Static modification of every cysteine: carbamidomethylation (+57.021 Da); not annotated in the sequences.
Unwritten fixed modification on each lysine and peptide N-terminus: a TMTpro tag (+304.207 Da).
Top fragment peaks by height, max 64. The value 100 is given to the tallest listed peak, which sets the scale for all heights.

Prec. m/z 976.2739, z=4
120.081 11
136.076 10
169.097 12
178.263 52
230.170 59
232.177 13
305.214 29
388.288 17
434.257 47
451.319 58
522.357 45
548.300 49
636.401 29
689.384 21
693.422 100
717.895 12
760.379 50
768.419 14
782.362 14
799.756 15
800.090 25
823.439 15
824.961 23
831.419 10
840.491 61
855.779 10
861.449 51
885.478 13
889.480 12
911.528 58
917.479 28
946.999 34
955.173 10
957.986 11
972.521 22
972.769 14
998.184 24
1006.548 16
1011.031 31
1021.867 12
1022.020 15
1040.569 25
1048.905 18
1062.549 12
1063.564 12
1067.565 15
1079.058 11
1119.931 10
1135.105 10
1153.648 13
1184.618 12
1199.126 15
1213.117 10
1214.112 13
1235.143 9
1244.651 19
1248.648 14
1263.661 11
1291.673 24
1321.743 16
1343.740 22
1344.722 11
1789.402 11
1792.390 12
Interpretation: unassigned

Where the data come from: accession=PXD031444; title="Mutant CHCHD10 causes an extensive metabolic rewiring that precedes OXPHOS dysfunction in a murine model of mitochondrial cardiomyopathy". The sample under study is from Mus musculus. Experimental condition: material: heart. Enzyme: trypsin. Setup: Orbitrap Fusion Lumos, HCD.